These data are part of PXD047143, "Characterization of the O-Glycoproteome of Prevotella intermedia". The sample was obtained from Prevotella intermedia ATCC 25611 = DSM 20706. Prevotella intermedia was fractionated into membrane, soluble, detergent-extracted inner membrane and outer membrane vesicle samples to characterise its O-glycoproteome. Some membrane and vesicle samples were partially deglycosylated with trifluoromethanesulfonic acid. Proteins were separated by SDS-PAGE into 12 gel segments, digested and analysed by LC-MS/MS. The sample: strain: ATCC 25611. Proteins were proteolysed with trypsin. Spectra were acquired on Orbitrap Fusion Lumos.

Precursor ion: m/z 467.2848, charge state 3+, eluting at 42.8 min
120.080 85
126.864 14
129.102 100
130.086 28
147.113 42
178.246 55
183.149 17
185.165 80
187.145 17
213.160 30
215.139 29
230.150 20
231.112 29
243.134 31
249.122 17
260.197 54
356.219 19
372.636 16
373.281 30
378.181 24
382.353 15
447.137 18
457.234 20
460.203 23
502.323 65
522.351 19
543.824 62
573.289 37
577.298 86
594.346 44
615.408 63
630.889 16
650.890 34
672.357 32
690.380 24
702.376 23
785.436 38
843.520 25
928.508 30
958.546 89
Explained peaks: 129.102: y1-H2O, 130.086: y1-NH3, 147.113: y1, 185.165: a2, 187.145: y3++, 213.160: b2, 215.139: internal LT, 230.150: internal TK, 243.134: internal IE, 260.197: y2, 356.219: internal IIE, 373.281: y3, 460.203: internal TKDD, 502.323: y4, 543.824: y9++, 594.346: y10++, 615.408: y5, 650.890: y11++, 672.357: b6, 785.436: b7, 843.520: y7, 958.546: y8
Suggested sequence: VLTKDDIIEIIK (prob. 99%)
PTMs: none; Calculated monoisotopic mass: 1398.8334 Da; Precursor error: -0.6 ppm; Observed mass: 1398.833 Da; Stretches of unproven order: none